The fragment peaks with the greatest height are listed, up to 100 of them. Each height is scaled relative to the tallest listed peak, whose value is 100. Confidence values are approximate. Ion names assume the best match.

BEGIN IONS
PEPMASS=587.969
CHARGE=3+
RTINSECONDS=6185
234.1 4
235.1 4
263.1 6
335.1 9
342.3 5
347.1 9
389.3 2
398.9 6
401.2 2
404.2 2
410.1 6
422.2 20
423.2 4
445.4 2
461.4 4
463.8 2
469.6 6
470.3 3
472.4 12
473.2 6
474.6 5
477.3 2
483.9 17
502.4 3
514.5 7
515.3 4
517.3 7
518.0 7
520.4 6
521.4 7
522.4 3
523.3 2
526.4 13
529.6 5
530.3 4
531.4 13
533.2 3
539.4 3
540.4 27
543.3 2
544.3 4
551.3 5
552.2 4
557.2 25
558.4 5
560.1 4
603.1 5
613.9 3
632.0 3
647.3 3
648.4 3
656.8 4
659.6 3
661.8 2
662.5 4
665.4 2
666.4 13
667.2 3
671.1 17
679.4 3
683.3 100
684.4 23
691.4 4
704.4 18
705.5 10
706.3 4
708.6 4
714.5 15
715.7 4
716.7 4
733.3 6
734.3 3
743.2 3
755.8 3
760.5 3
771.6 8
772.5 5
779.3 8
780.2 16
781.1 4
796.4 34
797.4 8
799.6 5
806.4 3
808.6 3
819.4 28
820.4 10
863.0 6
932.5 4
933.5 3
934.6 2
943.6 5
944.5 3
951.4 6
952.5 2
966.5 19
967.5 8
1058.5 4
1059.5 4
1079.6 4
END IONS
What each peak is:
| m/z | ion |
|---|---|
| 234.1 | y(2) |
| 335.1 | y(3) |
| 347.1 | b(3) |
| 404.2 | y(4)-18 |
| 422.2 | y(4) |
| 423.2 | y(4) iso1 |
| 472.4 | y(8)^2+ |
| 483.9 | b(8)^2+ |
| 531.4 | b(9)-18^2+ |
| 540.4 | b(9)^2+ |
| 551.3 | y(5)-18 |
| 557.2 | b(5) |
| 558.4 | b(5) iso1 |
| 666.4 | y(6)-17 |
| 667.2 | y(6)-17 iso1 |
| 671.1 | b(11)^2+ |
| 683.3 | y(6) |
| 684.4 | y(6) iso1 |
| 704.4 | b(6) |
| 705.5 | b(6) iso1 |
| 714.5 | b(12)^2+ |
| 796.4 | y(7) |
| 797.4 | y(7) iso1 |
| 819.4 | b(7) |
| 820.4 | b(7) iso1 |
| 966.5 | b(8) |
| 967.5 | b(8) iso1 |
| 1058.5 | y(9) |
| 1079.6 | b(9) |
Best match: KMSPLFDFLNFSTSK, high, 99%
PTMs: none
Elemental formula: C82H124N18O23S
Explained intensity: 60%
Bond coverage: 9 of 14
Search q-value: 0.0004
Protein match: Lppt protein (mhp384, Q600S0)
Location: 492-506
Taxon: Mesomycoplasma hyopneumoniae
Order not fixed by the main ion series: K1-S3, P4-L5, N10-F11, S14-K15

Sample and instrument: Species in the dataset: Mesomycoplasma hyopneumoniae 232 and Mycoplasma feriruminatoris. The sample: strain: 232; material: cells; medium: Hayflick medium without glucose with 0.5% sodium pyruvate; time: 48 h growth. The protein sample was treated with trypsin for digestion. Acquisition details: instrument LTQ Orbitrap Velos, fragmentation CID. Fragment masses are of low resolution, good to about 0.5 m/z.